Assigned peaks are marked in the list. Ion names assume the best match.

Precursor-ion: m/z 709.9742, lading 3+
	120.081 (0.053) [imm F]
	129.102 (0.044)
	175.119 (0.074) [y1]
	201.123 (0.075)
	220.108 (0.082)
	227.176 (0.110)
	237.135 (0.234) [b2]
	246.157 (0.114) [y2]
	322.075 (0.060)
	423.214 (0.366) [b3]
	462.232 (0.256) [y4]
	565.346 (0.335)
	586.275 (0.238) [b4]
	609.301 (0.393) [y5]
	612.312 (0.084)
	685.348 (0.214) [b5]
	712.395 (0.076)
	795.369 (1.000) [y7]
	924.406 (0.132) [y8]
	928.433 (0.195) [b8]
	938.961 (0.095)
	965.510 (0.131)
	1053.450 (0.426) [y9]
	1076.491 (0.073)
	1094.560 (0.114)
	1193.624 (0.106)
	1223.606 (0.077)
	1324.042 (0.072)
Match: VHWYVGEGM(+15.99)EEGEFSEAR
Estimated probability: 99%
Next best: none close
Mods: oxidation on M9
Molecular formula: C93H130N24O32S
Precursor error: +0.2 ppm
Intensity explained: 71%
Observed mass: 2126.901 Da
Cleavage: one end was not made by the enzyme

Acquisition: The study's record names Spodoptera frugiperda and Trichoplusia ni. Enzyme: trypsin. The software merged each recognised isotope cluster into one peak at charge 1.